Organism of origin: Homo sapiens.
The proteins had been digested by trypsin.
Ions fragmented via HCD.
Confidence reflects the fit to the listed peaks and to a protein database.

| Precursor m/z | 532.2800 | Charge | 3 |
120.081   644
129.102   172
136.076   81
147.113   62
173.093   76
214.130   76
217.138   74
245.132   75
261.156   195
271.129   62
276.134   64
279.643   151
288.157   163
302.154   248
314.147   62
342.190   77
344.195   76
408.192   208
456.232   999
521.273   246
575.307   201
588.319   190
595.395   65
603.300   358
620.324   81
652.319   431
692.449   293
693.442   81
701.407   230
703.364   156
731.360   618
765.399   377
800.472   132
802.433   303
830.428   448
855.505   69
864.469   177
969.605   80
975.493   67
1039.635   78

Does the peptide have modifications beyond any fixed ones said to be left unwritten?
Yes, the peptide carries oxidation on M11.

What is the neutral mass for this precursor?
Computed: 1593.818 Da. Method: (m/z − 1.00728) × 3.

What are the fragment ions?
147.11 y1 +K, 261.16 y2 +N, 408.19 y3 +M(+15.99), 521.27 y4 +I, 652.32 y5 +M, 765.40 y6 +L, 864.47 y7 +V, 214.13 b2 +RG, 342.19 b3 +Q, 456.23 b4 +N, 603.30 b5 +F, 302.15 b5^2, 731.36 b6 +Q, 830.43 b7 +V, 129.10 y1-H2O, 344.20 y3-CH4SO, 588.32 y5-CH4SO, 701.41 y6-CH4SO, 800.47 y7-CH4SO, 975.49 y8-NH3, 575.31 a5, 703.36 a6, 802.43 a7, 217.14 internal LM-CO, 245.13 internal LM, 276.13 internal FQ, 120.08 imm. F

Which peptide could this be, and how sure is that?
RGQNFQVLMIM(+15.99)NK
Match probability: 99%
Lower-ranked matches: none found

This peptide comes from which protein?
Protein-glutamine gamma-glutamyltransferase E (TGM3, Q08188), residues 34 to 46.

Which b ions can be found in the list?
b2, b3, b4, b5, b6 and b7.